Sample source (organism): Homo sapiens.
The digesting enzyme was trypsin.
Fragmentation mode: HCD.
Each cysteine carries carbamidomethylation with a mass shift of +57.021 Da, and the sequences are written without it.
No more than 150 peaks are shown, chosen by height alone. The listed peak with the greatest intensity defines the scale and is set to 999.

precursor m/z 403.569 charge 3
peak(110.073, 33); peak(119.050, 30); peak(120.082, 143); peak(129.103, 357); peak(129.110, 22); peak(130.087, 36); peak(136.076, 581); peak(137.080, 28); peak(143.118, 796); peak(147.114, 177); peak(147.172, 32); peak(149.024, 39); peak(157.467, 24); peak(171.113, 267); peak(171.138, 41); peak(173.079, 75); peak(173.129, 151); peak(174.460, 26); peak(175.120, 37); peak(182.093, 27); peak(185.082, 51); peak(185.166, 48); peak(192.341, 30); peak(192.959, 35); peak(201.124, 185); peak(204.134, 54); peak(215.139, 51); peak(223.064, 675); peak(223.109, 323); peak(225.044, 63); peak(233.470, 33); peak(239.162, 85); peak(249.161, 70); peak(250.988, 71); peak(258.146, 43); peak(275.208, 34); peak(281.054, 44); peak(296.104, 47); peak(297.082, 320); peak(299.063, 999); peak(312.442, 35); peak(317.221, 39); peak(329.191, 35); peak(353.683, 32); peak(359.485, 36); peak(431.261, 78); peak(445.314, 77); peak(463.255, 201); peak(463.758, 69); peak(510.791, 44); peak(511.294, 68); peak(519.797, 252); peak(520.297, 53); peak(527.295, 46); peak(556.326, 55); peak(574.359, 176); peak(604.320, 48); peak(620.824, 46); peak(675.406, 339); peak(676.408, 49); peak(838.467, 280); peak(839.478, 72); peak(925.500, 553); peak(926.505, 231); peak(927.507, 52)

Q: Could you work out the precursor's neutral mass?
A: A neutral mass of 1207.685 Da follows from (m/z − 1.00728) × 3.

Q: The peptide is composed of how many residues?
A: Residues: 11.

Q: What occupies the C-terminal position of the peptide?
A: Residue: lysine (K).

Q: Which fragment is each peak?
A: 147.114 (y1 +K), 275.208 (y2 +K), 445.314 (y4 +GL), 574.359 (y5 +E), 675.406 (y6 +T), 838.467 (y7 +Y), 925.500 (y8 +S), 463.255 (y8^2), 519.797 (y9^2 +I), 171.113 (b2 +AV), 129.103 (y1-18), 130.087 (y1-17), 510.791 (y9-18^2), 143.118 (a2), 173.129 (int. IS-28), 201.124 (int. IS), 136.076 (Imm-Y), 137.080 (Imm-Y isotope), 463.758 (y8^2 isotope), 520.297 (y9^2 isotope), 676.408 (y6 isotope), 926.505 (y8 isotope), 927.507 (y8 2nd isotope)

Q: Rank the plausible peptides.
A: AVISYTEGLKK
Confidence: 99%